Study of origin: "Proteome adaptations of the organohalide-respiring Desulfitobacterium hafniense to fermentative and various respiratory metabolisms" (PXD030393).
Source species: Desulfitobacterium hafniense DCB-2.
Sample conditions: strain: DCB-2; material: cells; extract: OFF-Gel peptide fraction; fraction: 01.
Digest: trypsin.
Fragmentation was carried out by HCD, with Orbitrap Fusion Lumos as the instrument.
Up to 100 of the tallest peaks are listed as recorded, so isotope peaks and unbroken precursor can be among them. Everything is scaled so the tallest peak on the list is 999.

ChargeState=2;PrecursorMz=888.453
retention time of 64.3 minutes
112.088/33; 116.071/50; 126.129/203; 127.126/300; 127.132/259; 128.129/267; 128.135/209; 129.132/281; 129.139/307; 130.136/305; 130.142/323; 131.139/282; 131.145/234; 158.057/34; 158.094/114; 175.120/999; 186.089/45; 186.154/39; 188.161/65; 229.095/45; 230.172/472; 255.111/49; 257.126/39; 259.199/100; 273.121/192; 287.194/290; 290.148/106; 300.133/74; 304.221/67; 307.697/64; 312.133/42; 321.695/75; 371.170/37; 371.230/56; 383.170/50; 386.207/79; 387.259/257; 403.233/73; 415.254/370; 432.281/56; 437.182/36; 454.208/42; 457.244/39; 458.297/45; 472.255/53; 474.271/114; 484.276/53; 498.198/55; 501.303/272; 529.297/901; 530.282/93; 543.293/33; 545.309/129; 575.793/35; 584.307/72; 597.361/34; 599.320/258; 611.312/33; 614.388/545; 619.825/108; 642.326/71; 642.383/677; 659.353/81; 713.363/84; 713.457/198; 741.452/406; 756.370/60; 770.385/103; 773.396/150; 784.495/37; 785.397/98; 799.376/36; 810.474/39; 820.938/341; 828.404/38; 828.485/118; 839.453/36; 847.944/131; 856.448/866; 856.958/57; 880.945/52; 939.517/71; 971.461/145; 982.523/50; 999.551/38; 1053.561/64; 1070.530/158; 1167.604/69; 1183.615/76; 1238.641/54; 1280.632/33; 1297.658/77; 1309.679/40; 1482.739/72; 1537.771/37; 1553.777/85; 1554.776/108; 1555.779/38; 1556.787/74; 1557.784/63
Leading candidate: [+229.1629]-GQNIVDM[+15.9949]NNAAIDR [0.99]
Modifications: a TMT 6/10/11-plex tag on the N-terminus and oxidation on M7; Matched intensity: 72%; Backbone bonds with an ion: 12 of 13; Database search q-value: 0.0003; From protein: Pyruvate:ferredoxin oxidoreductase (Dhaf_0054, B8FY18); Protein positions: 592-605; Precursor neutral mass: 1774.891 Da; Residues whose order the peaks leave open: D6-M7
Matched peaks: 175.12 = y1+ | 529.30 = b3+ | 642.38 = b4+ | 614.39 = a4+ | 230.17 = cleaved tag | 741.45 = b5+ | 415.25 = b2+ | 130.14 = reporter ion | 129.14 = reporter ion | 130.14 = reporter ion | 127.13 = reporter ion | 287.19 = b1+ | 131.14 = reporter ion | 129.13 = reporter ion | 501.30 = a3+ | 128.13 = reporter ion | 127.13 = reporter ion | 387.26 = a2+ | 131.15 = reporter ion | 128.14 = reporter ion | 126.13 = reporter ion | 713.46 = a5+ | 273.12 = y2-NH3+ | 1070.53 = y10-CH4SO+ | 773.40 = y7+ | 971.46 = y9-CH4SO+ | 545.31 = y5+ | 158.09 = y1-NH3+ | 474.27 = y4+ | 290.15 = y2+ | 259.20 = a1+ | 659.35 = y6+ | 386.21 = y3-NH3+ | 1297.66 = y12-CH4SO+ | 1183.62 = y11-CH4SO+ | 300.13 = internal-NNA | 403.23 = y3+ | 939.52 = b7-CH4SO+ | 642.33 = y6-NH3+ | 1167.60 = b9-CH4SO+ | 1053.56 = b8-CH4SO+ | 756.37 = y7-NH3+ | 1238.64 = b10-CH4SO+ | 229.10 = internal-NN | 186.09 = internal-NA | 1309.68 = b11-CH4SO+ | 457.24 = y4-NH3+ | 257.13 = internal-NAA | 371.17 = internal-NNAA | 839.45 = b6-NH3+ | 112.09 = imm(R-NH3)